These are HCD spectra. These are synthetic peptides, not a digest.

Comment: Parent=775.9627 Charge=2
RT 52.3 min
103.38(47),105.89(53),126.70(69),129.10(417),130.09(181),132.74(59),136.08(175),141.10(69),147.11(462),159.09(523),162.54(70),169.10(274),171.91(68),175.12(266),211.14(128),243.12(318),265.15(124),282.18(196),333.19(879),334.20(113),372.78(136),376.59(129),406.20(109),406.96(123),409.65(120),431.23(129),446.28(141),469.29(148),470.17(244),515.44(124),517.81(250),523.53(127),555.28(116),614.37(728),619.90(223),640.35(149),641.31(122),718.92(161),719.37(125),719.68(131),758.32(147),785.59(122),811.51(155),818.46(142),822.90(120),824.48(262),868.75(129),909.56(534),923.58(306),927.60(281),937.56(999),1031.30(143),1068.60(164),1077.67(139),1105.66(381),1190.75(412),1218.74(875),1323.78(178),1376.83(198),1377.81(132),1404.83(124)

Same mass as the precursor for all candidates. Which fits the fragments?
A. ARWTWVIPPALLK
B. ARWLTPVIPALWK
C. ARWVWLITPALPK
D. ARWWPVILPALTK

Final answer: B, ARWLTPVIPALWK. Matched b and y ions per candidate: 3 for A, 13 for B, 3 for C and 3 for D.

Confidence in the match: near certain
Fragment ions: [(129.10, "y1-H2O"), (130.09, "y1-NH3"), (141.10, "int PA-CO"), (147.11, "y1"), (159.09, "imm W"), (169.10, "int PA"), (282.18, "int IPA"), (333.19, "y2"), (446.28, "y3"), (469.29, "b8^2"), (517.81, "b9^2"), (614.37, "y5"), (824.48, "b7"), (923.58, "y8"), (937.56, "b8"), (1077.67, "a10"), (1105.66, "b10"), (1190.75, "a11"), (1218.74, "b11"), (1323.78, "y11"), (1404.83, "b12")]